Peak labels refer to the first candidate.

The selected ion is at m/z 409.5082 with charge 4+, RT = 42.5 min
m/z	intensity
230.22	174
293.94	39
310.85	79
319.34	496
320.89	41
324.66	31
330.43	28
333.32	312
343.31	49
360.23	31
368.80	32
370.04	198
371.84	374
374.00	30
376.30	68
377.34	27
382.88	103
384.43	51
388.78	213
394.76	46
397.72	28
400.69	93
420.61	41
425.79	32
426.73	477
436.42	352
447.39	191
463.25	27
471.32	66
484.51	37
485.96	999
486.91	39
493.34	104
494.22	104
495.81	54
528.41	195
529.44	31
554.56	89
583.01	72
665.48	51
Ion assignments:
mz,ion
333.32,b4++
343.31,b1
370.04,y7+++
371.84,y4++
376.30,y1
382.88,b5++
436.42,y5++
447.39,b6++
471.32,b2
485.96,y6++
495.81,b7++
528.41,b3
529.44,b3 isotope
554.56,y7++
583.01,y8++
665.48,b4
Plausible peptides:
1. [TMT6plex]-LQGHVEPLRK[TMT6plex] 99%
Modifications: a TMT 6/10/11-plex tag on the N-terminus and a TMT 6/10/11-plex tag on K10
Molecular formula: C68[13C]8H129N19[15N]2O18
Calculated mass: 1634.0034 Da
Share of listed intensity explained: 58%
Bond coverage: 8 of 9
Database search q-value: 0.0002
Protein's organism: Homo sapiens
Measured neutral mass: 1634.004 Da

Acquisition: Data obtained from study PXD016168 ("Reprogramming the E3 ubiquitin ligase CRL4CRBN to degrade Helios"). The origin of the sample is Homo sapiens. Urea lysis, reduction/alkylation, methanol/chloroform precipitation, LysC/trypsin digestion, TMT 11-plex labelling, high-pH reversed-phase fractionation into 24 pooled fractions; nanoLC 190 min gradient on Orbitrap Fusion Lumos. Sample conditions: run type: fraction series; strain: Jurkat; material: cells; health: T-cell acute lymphoblastic leukemia cell line; time: 4 hours; tmt channels: vehicle (DMSO) x3, ALV1 1 µM, ALV2 1 µM; fraction: 20. Digestion protease: trypsin. The fragmentation method was CID, and the measurements were made on Orbitrap Fusion Lumos. MS2 resolution: low (0.5 m/z tolerance).